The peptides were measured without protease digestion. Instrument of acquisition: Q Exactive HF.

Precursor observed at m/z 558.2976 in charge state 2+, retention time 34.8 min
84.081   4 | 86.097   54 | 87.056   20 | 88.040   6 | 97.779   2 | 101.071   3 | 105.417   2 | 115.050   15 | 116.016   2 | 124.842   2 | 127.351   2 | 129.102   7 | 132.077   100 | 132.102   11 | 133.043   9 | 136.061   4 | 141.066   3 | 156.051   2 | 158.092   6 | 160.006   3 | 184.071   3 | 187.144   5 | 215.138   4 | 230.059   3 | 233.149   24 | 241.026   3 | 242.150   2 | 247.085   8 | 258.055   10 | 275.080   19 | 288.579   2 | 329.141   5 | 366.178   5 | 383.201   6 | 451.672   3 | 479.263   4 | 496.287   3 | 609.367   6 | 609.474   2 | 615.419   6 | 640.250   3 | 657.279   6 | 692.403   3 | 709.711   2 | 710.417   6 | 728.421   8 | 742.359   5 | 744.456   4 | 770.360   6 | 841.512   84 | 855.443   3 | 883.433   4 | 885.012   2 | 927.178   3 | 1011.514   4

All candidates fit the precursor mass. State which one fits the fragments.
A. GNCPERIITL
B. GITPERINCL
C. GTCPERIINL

A = GNCPERIITL.

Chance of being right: 99%
Peak labels: 841.512 y7; 86.097 L/I immonium; 233.149 y2; 87.056 N immonium; 275.080 b3; 132.102 y1; 258.055 b3-NH3; 247.085 a3; 609.367 int. PERII; 383.201 int. PER; 770.360 b7; 615.419 y5; 657.279 b6; 710.417 int. PERIIT; 329.141 b6 2+; 742.359 a7; 744.456 y6; 883.433 b8; 215.138 y2-H2O; 855.443 a8; 496.287 int. PERI; 640.250 b6-NH3